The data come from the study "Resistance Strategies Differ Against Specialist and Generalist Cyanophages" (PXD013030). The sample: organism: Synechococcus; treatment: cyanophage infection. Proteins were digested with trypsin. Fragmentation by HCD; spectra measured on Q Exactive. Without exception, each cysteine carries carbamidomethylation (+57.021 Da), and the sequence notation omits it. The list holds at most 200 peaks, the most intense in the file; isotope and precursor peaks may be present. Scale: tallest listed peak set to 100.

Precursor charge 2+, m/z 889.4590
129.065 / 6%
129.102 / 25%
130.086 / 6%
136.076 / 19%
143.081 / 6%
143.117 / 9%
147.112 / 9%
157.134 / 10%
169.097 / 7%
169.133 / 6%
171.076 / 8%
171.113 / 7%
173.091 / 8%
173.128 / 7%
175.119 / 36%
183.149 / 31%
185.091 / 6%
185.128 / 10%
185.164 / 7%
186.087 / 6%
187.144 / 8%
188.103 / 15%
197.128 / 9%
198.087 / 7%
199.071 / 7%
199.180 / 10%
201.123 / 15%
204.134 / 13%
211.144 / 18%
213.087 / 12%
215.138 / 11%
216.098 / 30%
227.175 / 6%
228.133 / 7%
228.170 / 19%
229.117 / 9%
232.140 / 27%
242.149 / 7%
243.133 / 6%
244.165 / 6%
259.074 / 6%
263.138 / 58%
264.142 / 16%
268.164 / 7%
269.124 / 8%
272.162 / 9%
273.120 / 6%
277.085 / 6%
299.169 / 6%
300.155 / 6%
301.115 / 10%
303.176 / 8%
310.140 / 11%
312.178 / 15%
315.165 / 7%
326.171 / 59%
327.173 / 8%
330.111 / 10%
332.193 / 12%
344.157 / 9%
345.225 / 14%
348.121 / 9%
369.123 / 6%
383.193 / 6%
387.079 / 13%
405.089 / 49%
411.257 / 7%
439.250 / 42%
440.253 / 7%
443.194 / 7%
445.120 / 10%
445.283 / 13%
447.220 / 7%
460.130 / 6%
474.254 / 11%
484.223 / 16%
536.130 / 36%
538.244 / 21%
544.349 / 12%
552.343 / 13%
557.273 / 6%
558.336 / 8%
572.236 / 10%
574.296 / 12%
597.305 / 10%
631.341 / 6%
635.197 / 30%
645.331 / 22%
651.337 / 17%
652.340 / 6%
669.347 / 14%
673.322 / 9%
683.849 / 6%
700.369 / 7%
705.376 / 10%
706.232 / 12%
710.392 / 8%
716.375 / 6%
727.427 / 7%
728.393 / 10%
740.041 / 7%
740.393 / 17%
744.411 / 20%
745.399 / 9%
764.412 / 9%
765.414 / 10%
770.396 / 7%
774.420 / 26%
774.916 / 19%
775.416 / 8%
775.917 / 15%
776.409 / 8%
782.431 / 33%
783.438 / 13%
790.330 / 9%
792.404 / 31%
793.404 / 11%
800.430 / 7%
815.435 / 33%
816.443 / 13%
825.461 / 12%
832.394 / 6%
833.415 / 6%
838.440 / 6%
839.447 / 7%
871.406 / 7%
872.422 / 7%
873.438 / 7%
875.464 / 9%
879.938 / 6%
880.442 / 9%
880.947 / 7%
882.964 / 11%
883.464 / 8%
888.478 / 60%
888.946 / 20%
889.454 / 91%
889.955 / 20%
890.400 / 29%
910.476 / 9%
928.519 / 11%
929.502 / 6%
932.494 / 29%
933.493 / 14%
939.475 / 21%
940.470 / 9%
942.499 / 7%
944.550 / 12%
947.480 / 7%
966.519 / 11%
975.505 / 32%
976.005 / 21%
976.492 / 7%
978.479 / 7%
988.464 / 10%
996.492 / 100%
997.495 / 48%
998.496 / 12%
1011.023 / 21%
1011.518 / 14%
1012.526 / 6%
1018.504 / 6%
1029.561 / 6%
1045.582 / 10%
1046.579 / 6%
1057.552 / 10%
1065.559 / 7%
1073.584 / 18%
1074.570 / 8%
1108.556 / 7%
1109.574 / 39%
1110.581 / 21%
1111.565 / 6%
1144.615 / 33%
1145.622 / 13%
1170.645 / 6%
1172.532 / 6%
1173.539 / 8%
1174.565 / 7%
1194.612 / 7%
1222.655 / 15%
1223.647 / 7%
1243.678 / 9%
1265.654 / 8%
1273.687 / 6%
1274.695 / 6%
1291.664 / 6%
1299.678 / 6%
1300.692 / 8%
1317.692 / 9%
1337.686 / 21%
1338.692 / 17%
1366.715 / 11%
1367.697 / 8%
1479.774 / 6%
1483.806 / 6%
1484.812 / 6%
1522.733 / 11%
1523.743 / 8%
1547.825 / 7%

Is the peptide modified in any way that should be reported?
Yes. To be listed: oxidation on M11.

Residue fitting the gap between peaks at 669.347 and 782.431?
Taking the difference yields 113.084, in agreement with leucine or isoleucine (L/I), residue mass 113.084.

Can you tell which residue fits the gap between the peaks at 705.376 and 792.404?
Here the gap is 87.028, a match for serine (S) with its residue mass of 87.032.

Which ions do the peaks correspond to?
  175.119 y1
  213.087 b2-18
  232.140 y2
  300.155 a3
  310.140 b3-18
  326.171 internal PID
  327.173 internal PID 13C
  345.225 y3
  538.244 b5-18
  552.343 internal PIDLL
  558.336 y6
  651.337 b6-18
  652.340 b6-18 13C
  669.347 b6
  705.376 y7
  764.412 b7-18
  765.414 y15-18^2
  774.420 y15^2
  774.916 y15^2 13C
  775.416 y15^2 13C2
  775.917 y15^2 13C3
  782.431 b7
  783.438 b7 13C
  792.404 y8
  793.404 y8 13C
  839.447 b8
  932.494 y10-64
  933.493 y10-64 13C
  939.475 y9
  940.470 y9 13C
  978.479 y10-18
  996.492 y10
  997.495 y10 13C
  998.496 y10 13C2
  1045.582 y11-64
  1046.579 y11-64 13C
  1109.574 y11
  1110.581 y11 13C
  1222.655 y12
  1273.687 y13-64
  1274.695 y13-64 13C
  1337.686 y13
  1338.692 y13 13C
  1547.825 y15

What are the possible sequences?
ETPIDLLGFSM[Oxidation]GGVIGR
Match probability: 99%
Alternative assignments: nothing close

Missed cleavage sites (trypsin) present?
No, none.

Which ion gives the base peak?
The signal at m/z 996.492 is annotated y10: the last 10 residues (GFSMGGVIGR), charge 1+.